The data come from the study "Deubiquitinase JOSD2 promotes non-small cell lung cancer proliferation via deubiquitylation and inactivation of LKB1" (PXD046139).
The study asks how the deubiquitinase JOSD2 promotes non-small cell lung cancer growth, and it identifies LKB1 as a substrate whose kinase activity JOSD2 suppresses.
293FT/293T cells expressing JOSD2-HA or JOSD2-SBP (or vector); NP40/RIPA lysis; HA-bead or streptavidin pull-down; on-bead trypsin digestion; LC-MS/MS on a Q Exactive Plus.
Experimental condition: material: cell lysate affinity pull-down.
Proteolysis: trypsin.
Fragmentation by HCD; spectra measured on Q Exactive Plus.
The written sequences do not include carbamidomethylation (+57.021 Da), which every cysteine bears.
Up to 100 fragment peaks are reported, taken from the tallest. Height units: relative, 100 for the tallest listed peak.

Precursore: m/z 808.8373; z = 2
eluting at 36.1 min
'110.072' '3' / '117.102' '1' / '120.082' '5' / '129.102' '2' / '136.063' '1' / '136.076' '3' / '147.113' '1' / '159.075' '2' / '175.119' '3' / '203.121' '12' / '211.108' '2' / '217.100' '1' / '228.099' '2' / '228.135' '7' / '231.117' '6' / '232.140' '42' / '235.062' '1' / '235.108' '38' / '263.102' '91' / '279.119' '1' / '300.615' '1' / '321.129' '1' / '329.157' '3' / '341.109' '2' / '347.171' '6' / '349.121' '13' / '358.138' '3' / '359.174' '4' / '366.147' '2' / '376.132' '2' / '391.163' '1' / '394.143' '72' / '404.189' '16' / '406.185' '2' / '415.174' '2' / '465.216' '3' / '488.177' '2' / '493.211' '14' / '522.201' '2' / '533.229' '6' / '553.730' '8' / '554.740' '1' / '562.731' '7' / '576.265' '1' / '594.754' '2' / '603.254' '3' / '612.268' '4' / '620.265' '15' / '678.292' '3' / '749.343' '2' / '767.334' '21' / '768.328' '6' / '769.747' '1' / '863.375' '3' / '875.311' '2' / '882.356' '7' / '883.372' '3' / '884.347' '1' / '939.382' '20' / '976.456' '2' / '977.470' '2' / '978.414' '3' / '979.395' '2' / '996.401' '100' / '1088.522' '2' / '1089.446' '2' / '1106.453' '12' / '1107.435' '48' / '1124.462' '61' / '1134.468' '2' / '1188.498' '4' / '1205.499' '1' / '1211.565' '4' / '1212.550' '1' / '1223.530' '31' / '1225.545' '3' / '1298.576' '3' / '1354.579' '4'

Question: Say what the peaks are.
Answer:
y1	175.119
y2	232.140
y3	347.171
y4	404.189
y5	533.229
y6	620.265
y7	767.334
y8	882.356
y9	939.382
y10	996.401
y11	1124.462
y11^2	562.731
y12	1223.530
y12^2	612.268
y13	1354.579
b2	263.102
b3	394.143
b4	493.211
b6	678.292
y3-H2O	329.157
y11-H2O	1106.453
y11-NH3	1107.435
y11-H2O^2	553.730
b3-H2O	376.132
b5-H2O	603.254
b9-H2O	979.395
a2	235.108
a3	366.147
a4	465.216
int MV-CO	203.121
int VQ	228.135
int MV	231.117
int QGGD	358.138
int MVQ	359.174
imm F	120.082

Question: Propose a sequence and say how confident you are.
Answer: DFMVQGGDFSEGN[Deamidated]GR
Match confidence: 99%

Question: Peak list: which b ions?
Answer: b2, b3, b4 and b6.